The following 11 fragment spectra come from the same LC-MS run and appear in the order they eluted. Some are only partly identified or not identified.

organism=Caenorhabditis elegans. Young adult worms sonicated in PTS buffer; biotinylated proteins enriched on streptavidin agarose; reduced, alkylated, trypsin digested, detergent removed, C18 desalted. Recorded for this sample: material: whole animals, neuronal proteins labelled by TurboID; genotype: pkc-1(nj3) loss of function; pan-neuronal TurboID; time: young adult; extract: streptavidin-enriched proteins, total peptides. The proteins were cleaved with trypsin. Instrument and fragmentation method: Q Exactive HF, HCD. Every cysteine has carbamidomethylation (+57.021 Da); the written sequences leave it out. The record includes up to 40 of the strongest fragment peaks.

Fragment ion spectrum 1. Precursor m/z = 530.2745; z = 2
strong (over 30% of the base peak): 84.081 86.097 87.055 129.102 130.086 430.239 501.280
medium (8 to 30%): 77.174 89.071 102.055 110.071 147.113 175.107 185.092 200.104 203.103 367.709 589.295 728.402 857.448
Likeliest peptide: TTENIAPTGR, highly likely
Formula: C43H74N14O17
Precursor mass error: -1.1 ppm
Share of listed intensity explained: 58%
Bond coverage: 4 of 9
Identified fragments:
* 430.239 = y4
* 501.280 = y5
* 728.402 = y7
* 857.448 = y8
* 203.103 = b2
* 185.092 = b2-H2O
* 175.107 = a2
* 86.097 = imm(L/I)
* 87.055 = imm(N)
* 102.055 = imm(E)

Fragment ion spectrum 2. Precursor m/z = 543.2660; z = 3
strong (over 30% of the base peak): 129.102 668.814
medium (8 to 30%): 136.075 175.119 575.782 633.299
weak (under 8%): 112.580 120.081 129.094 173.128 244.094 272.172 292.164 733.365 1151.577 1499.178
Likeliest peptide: YKADQYNVADRER, highly likely
Formula: C69H106N22O24
Precursor mass error: +0.7 ppm
Share of listed intensity explained: 49%
Bond coverage: 4 of 12
Identified fragments:
* 175.119 = y1
* 575.782 = y9^2+
* 633.299 = y10^2+
* 668.814 = y11^2+
* 292.164 = b2
* 244.094 = int(DQ)
* 136.075 = imm(Y)

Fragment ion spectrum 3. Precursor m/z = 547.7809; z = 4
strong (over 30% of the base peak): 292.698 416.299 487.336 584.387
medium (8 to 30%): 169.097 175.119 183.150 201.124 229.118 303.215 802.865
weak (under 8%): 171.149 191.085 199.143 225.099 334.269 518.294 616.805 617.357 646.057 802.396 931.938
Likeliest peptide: KVVEEEEIHSHGDDPALKR, highly likely
Formula: C93H150N28O33
Precursor mass error: +1.1 ppm
Share of listed intensity explained: 89%
Bond coverage: 7 of 18
Identified fragments:
* 175.119 = y1
* 303.215 = y2
* 416.299 = y3
* 487.336 = y4
* 584.387 = y5
* 292.698 = y5^2+
* 616.805 = y11^2+
* 802.396 = y14^2+
* 802.865 = b14^2+
* 169.097 = int(PA)
* 171.149 = int(VV-CO)
* 199.143 = int(VV)
* 201.124 = int(VE-CO)
* 225.099 = int(HS)
* 229.118 = int(VE)

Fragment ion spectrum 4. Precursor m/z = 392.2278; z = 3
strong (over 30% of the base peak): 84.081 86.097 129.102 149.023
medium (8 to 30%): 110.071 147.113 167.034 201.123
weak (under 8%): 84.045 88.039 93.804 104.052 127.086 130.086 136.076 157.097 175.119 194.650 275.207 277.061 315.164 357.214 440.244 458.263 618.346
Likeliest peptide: KDLTVDDIKK, almost certain
Formula: C51H91N13O18
Precursor mass error: +0.9 ppm
Share of listed intensity explained: 45%
Bond coverage: 6 of 9
Identified fragments:
* 147.113 = y1
* 275.207 = y2
* 194.650 = y3^2+
* 618.346 = y5
* 357.214 = b3
* 458.263 = b4
* 129.102 = y1-H2O
* 130.086 = y1-NH3
* 84.081 = imm(K-NH3)
* 86.097 = imm(L/I)
* 88.039 = imm(D)

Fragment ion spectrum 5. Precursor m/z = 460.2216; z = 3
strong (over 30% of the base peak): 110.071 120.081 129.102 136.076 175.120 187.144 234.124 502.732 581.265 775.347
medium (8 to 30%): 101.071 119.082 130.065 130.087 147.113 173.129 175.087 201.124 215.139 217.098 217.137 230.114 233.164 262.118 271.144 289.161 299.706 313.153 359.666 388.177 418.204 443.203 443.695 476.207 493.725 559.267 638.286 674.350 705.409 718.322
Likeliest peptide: NFITQGHYENR, almost certain
Formula: C60H87N19O19
Precursor mass error: +0.3 ppm
Share of listed intensity explained: 69%
Bond coverage: 8 of 10
Identified fragments:
* 175.120 = y1
* 289.161 = y2
* 418.204 = y3
* 581.265 = y4
* 718.322 = y5
* 359.666 = y5^2+
* 775.347 = y6
* 388.177 = y6^2+
* 502.732 = y8^2+
* 559.267 = y9^2+
* 262.118 = b2
* 443.203 = y7-H2O^2+
* 443.695 = y7-NH3^2+
* 493.725 = y8-H2O^2+
* 234.124 = a2
* 187.144 = int(IT-CO)
* 215.139 = int(IT)
* 230.114 = int(TQ)
* 101.071 = imm(Q)
* 110.071 = imm(H)
* 120.081 = imm(F)
* 136.076 = imm(Y)

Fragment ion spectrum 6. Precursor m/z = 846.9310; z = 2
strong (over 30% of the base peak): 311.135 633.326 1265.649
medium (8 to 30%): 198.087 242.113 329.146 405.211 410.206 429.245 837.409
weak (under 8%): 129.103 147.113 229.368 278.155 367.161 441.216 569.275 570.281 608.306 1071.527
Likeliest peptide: (ac)-AQSVPPGDIQTQPNAK, highly likely
Formula: C72H117N21O26
Precursor mass error: -0.2 ppm
Share of listed intensity explained: 77%
Bond coverage: 5 of 15
Identified fragments:
* 147.113 = y1
* 429.245 = y4
* 1265.649 = y12
* 633.326 = y12^2+
* 242.113 = b2
* 329.146 = b3
* 129.103 = y1-H2O
* 311.135 = b3-H2O
* 410.206 = b4-H2O
* 367.161 = int(PPGD)
* 608.306 = int(PPGDIQ)

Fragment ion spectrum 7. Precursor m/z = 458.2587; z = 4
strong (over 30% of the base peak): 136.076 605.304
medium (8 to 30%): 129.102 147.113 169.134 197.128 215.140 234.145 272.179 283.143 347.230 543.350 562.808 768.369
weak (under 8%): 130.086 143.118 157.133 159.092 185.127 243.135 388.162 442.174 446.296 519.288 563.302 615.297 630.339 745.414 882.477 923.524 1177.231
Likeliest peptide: LEKDRLPANSYPVLSK, almost certain
Formula: C82H136N22O25
Precursor mass error: +0.5 ppm
Share of listed intensity explained: 71%
Bond coverage: 9 of 15
Identified fragments:
* 147.113 = y1
* 234.145 = y2
* 347.230 = y3
* 446.296 = y4
* 543.350 = y5
* 272.179 = y5^2+
* 243.135 = b2
* 923.524 = b8
* 519.288 = b9^2+
* 562.808 = b10^2+
* 129.102 = y1-H2O
* 130.086 = y1-NH3
* 215.140 = a2
* 169.134 = int(PV-CO)
* 197.128 = int(PV)
* 136.076 = imm(Y)

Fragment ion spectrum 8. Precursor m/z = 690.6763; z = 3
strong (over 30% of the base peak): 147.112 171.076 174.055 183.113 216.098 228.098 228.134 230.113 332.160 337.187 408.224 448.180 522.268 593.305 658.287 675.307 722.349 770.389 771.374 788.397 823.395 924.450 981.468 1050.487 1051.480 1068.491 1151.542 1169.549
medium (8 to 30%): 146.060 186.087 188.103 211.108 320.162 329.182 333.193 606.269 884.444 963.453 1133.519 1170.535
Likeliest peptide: none found

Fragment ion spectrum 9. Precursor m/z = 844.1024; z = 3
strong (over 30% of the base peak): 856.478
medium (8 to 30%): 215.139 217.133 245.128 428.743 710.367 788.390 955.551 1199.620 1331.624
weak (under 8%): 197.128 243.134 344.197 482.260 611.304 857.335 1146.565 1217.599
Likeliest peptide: ELETASLKDTENPFVPGDIVEVK, about even
Identified fragments:
* 856.478 = y8
* 428.743 = y8^2+
* 955.551 = y9
* 243.134 = b2
* 1217.599 = b11
* 1331.624 = b12
* 788.390 = b14^2+
* 215.139 = a2
* 197.128 = int(VP)
* 217.133 = int(PF-CO)
* 245.128 = int(PF)
* 344.197 = int(PFV)
* 482.260 = int(PGDIV)
* 611.304 = int(PGDIVE)

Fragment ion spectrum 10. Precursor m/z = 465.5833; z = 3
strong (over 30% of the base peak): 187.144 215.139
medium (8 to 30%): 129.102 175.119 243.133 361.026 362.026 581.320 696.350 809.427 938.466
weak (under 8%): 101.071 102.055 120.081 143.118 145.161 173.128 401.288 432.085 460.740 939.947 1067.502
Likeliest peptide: TILEEIDFMKR, almost certain
Formula: C62H103N15O19S
Precursor mass error: +0.4 ppm
Share of listed intensity explained: 74%
Bond coverage: 7 of 10
Identified fragments:
* 175.119 = y1
* 581.320 = y4
* 696.350 = y5
* 809.427 = y6
* 938.466 = y7
* 1067.502 = y8
* 215.139 = b2
* 460.740 = y7-H2O^2+
* 187.144 = a2
* 243.133 = int(LE)
* 102.055 = imm(E)
* 120.081 = imm(F)

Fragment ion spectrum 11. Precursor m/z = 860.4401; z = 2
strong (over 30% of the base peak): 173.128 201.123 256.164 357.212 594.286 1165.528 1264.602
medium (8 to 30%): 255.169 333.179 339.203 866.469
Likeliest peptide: SIVGVVEDLVDNFDAK, highly likely
Formula: C76H122N18O27
Precursor mass error: -4.1 ppm
Share of listed intensity explained: 92%
Bond coverage: 6 of 15
Identified fragments:
* 333.179 = y3
* 594.286 = y5
* 1165.528 = y10
* 1264.602 = y11
* 201.123 = b2
* 357.212 = b4
* 339.203 = b4-H2O
* 173.128 = a2
* 256.164 = int(VGV)